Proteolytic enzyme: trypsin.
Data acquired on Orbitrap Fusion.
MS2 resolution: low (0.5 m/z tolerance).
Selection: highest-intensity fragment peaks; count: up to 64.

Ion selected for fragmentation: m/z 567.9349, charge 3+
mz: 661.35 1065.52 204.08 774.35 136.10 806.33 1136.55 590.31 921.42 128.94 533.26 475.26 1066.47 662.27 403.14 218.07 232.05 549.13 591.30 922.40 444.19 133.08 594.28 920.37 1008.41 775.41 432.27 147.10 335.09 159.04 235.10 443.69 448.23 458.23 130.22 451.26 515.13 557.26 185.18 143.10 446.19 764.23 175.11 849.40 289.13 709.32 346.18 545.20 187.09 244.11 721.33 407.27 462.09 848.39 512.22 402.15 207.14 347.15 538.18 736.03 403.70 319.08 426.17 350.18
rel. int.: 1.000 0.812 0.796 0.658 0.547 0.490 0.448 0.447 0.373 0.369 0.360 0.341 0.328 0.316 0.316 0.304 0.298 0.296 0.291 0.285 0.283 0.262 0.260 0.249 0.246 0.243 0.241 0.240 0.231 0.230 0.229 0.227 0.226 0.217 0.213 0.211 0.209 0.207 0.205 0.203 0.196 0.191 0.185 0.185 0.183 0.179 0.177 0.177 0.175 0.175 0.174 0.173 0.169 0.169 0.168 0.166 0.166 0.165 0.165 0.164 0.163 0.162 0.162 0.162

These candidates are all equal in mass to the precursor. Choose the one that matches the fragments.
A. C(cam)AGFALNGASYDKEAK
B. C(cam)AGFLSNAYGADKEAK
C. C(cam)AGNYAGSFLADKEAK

Answer: C

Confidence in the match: high, 99%
Assigned peaks:
a1 133.08
imm(Y) 136.10
y1 147.10
a2 204.08
y2 218.07
b2 232.05
b3 289.13
y3 347.15
b4 403.14
y4-NH3 458.23
y4 475.26
b10-H2O²⁺ 512.22
y10²⁺ 533.26
a5 538.18
b5-NH3 549.13
y5 590.31
y6 661.35
y6 M+1 662.27
y14²⁺ 736.03
y7 774.35
y7 M+1 775.41
y8 921.42
y9 1008.41
y10 1065.52
y10 M+1 1066.47
y11 1136.55